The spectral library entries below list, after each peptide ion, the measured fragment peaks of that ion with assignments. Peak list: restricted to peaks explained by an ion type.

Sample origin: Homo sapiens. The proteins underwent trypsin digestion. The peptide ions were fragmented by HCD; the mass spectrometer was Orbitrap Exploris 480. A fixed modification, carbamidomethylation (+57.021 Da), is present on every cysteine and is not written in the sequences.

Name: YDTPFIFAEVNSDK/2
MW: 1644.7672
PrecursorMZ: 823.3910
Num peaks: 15
120.081 818 F immonium
129.102 616 y1-H2O
130.087 293 y1-NH3
136.075 589 Y immonium
147.113 727 y1
251.104 222 a2
279.097 600 b2
358.215 209 int(PFI)
562.285 331 y5
691.331 409 y6
762.364 379 y7
909.425 999 y8
1022.518 598 y9
1169.583 277 y10
1266.646 627 y11
ID confidence: very strong, 99%

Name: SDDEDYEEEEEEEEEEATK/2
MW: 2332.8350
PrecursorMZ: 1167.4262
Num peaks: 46
136.076 395 Y immonium
147.114 293 y1
203.066 476 b2
217.081 190 int(DE-CO)
241.081 229 int(EE-H2O)
245.076 723 int(DE)
248.161 420 y2
251.103 257 int(DY-CO)
259.092 562 int(EE)
279.098 215 int(DY)
293.113 233 int(YE)
300.082 160 b3-H2O
318.094 927 b3
319.197 540 y3
360.103 888 int(DDE)
370.126 256 int(EEE-H2O)
388.135 411 int(EEE)
408.141 196 int(EDY)
429.126 239 b4-H2O
447.136 398 b4
448.237 495 y4
475.131 197 int(DDED)
544.153 449 b5-H2O
562.162 934 b5
577.283 485 y5
706.321 519 y6
707.209 224 b6-H2O
725.228 445 b6
835.374 525 y7
854.267 292 b7
964.407 690 y8
983.300 180 b8
1075.448 235 y9-H2O
1093.450 675 y9
1204.480 159 y10-H2O
1205.469 172 y10-NH3
1222.492 819 y10
1333.528 206 y11-H2O
1351.536 877 y11
1462.566 251 y12-H2O
1463.562 293 y12-NH3
1480.578 999 y12
1591.605 277 y13-H2O
1609.608 753 y13
1610.608 971 y13 M+1
1772.692 277 y14
ID confidence: very strong, 99%